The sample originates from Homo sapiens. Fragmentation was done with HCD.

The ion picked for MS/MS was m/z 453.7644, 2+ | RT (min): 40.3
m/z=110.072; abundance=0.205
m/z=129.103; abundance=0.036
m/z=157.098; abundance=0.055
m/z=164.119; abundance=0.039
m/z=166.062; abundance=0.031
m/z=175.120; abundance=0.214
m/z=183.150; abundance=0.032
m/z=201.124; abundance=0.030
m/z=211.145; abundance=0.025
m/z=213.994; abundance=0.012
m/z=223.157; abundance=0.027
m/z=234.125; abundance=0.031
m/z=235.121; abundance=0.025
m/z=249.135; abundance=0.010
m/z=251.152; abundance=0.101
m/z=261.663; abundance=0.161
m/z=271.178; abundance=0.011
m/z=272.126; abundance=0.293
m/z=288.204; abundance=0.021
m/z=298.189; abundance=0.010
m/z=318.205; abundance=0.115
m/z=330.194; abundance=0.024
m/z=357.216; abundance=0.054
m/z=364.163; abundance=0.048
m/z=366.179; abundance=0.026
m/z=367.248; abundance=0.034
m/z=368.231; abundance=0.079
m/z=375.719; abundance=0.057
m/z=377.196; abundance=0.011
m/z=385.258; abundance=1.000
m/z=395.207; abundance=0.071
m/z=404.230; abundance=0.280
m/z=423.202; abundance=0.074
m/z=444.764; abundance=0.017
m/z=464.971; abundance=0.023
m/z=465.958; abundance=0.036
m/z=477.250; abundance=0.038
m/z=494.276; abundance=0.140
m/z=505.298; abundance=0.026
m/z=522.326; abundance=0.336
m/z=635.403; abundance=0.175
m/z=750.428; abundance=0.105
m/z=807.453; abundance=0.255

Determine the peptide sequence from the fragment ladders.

Taking the precursor at m/z 453.7644 with its charge of 2+, we get a neutral mass of 905.514 Da.

Reading the y ions from the C-terminus, with water plus a proton (19.018) as the start:
y1 175.120: +156.102 = R
y2 288.204: +113.084 = L/I
y3 385.258: +97.054 = P
y5 635.403: +250.145 = maybe H + L/I; order not shown
y6 750.428: +115.025 = D
y7 807.453: +57.025 = G
Remaining mass between the last y ion and MH+: 99.07 = V

b series read N-terminus first; origin at a proton (1.007):
b(n) 157.098: +156.091 = maybe R, or G + V; order not shown
b(n) 272.126: +115.028 = D

Result: VGD[gap 250.145]PLR, incomplete where a mass is shown. L is written for L/I.

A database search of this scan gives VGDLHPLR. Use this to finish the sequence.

- LH: calculated 250.143, observed 250.145
The whole peptide comes to 905.508 Da, against 905.514 measured.

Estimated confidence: very high, 99%
Assigned peaks:
110.072: H immonium
129.103: a2
157.098: b2
175.120: y1
183.150: int PL-CO
211.145: int PL
223.157: int LH-CO
235.121: int HP
251.152: int LH
261.663: y4(2+)
271.178: y2-NH3
272.126: b3
288.204: y2
318.205: y5(2+)
366.179: int DLH
367.248: y3-H2O
368.231: y3-NH3
375.719: y6(2+)
385.258: y3
404.230: y7(2+)
423.202: int GDLH
635.403: y5
750.428: y6
807.453: y7